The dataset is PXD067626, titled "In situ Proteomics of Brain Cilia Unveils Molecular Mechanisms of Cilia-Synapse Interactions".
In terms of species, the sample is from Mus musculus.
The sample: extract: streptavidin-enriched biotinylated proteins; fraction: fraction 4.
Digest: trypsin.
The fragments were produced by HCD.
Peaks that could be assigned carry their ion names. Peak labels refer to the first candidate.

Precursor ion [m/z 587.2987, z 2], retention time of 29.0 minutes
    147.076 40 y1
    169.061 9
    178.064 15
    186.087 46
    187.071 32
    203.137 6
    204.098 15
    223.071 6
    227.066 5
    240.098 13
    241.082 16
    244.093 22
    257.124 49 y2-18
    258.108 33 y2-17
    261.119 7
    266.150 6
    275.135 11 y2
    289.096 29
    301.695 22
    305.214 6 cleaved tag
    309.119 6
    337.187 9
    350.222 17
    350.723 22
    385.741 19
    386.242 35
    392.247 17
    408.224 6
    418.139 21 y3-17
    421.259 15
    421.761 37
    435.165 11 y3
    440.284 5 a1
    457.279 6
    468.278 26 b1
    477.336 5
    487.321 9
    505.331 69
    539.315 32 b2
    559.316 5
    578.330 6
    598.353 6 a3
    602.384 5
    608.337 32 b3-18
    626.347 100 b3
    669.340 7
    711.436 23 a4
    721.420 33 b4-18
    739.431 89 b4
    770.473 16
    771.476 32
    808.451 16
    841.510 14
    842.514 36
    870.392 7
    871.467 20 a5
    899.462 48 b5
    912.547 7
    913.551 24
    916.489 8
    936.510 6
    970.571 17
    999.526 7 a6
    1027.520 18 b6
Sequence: (+304.21)-YASIC(+57.02)QQ (prob. 99%)
Mods: a TMTpro tag on the N-terminus and carbamidomethylation on C5
Molecular formula: C44[13C]7H81N11[15N]2O16S
Theoretical neutral mass: 1172.5820 Da
Backbone bonds with an ion: 6 of 6
Neutral mass: 1172.583 Da